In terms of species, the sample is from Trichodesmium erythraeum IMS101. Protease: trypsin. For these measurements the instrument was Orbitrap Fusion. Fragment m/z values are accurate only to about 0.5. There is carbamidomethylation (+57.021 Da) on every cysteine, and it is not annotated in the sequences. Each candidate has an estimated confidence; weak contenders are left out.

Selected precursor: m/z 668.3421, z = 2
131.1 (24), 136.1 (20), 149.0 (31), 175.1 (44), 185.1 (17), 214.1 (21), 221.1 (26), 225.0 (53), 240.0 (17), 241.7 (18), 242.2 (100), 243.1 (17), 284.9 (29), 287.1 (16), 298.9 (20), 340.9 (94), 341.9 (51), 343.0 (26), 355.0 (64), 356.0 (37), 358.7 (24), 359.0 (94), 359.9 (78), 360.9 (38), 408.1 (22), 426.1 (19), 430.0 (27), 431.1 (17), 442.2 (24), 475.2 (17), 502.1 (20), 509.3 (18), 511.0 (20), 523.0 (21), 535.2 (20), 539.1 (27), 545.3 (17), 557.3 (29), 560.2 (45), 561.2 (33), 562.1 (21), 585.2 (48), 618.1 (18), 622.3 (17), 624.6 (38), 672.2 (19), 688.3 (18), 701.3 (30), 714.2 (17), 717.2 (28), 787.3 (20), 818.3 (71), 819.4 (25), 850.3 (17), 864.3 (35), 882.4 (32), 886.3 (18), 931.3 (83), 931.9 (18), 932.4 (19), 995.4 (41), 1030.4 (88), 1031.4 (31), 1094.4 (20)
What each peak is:
242.2,b2
1030.4,b9-H2O
175.1,y1
995.4,y8
882.4,y7
1031.4,b9-H2O M+1
214.1,a2
1094.4,y9
Rank 1: LQVLTCDAM(+15.99)LR
ID confidence: high
Close rivals: none
Formula: C55H98N16O18S2
Theoretical neutral mass: 1334.6686 Da
Bond coverage: 4 of 10
Protein: DNA gyrase subunit A (gyrA, Q10X34)
Protein positions: 127-137
Protein's organism: Trichodesmium erythraeum
Order not fixed by the main ion series: L1-Q2, T5-L10